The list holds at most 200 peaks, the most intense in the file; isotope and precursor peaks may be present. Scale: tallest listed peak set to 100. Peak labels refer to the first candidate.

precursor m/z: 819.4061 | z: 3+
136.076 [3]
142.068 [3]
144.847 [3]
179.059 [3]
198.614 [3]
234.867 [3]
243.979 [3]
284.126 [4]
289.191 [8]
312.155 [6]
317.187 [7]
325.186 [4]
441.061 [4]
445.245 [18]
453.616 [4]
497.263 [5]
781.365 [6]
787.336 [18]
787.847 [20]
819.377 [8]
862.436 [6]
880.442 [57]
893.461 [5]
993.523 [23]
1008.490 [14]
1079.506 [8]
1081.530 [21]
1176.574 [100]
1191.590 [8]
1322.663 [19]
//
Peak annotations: 893.461 = y9; 1008.490 = y10; 1079.506 = y11; 1176.574 = y12; 781.365 = b8; 880.442 = b9; 993.523 = b10; 862.436 = b9-H2O; 1191.590 = b12-H2O; 284.126 = internal PAD
ID: VPLPDN[Deamidated]GSVIESAPADSSGIVESSK
Confidence: moderate, 75%
Observed mass: 2455.196 Da

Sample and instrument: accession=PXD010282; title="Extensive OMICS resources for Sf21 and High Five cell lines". The study's record names Spodoptera frugiperda and Trichoplusia ni. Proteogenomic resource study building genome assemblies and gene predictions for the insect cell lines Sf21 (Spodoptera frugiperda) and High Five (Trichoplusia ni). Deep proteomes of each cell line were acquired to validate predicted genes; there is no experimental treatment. The sample: strain: High Five; material: cells; extract: tryptic peptides, high pH reversed-phase prefractionated; method: MaxQuant Andromeda peak list, HCD FTMS. Protein digestion was performed with trypsin. Fragment m/z values are singly charged equivalents where a charge could be assigned, and as recorded otherwise.